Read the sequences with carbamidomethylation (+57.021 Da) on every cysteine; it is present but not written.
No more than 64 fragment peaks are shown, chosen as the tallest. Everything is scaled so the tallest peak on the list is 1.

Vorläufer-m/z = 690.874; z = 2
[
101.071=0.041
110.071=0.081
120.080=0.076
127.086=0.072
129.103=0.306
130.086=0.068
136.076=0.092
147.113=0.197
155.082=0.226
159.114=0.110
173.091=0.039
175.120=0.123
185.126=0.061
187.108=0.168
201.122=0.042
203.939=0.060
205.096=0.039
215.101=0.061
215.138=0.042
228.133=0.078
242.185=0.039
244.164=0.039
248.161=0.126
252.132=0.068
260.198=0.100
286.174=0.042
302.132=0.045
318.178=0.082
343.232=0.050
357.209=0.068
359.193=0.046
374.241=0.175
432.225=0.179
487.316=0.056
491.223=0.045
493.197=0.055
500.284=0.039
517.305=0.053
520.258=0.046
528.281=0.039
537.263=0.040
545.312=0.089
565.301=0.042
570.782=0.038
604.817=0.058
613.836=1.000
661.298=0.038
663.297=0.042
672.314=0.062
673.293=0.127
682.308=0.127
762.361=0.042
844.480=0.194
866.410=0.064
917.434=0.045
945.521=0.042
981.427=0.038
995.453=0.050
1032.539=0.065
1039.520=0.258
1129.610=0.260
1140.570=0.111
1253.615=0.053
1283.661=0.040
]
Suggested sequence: PGPPSTPEVSAITK - 99%
Modified residues: none | Molecular formula: C61H101N15O21 | Theoretical neutral mass: 1379.7296 Da | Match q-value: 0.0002 | Source protein: Titin (TTN, Q8WZ42) | Taxon: Homo sapiens | Precursor neutral mass: 1379.733 Da | Peptide ends: one end was not made by the enzyme | Order not fixed by the main ion series: P7-I12
Ions assigned: 147.113 is y1, 248.161 is y2, 844.480 is y8, 945.521 is y9, 1032.539 is y10, 1129.610 is y11, 565.301 is y11²⁺, 613.836 is y12²⁺, 1283.661 is y13, 155.082 is b2, 252.132 is b3, 537.263 is b6, 129.103 is y1-H2O, 130.086 is y1-NH3, 343.232 is y3-H2O, 127.086 is a2, 286.174 is internal AIT

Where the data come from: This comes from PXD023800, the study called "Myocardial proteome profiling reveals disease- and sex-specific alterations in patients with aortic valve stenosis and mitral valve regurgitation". The sample is from Homo sapiens. Experimental condition: run type: pooled QC; method: Q Exactive HF-X, label-free data-dependent acquisition, unfractionated. Proteolytic enzyme: trypsin. The fragments were produced by HCD.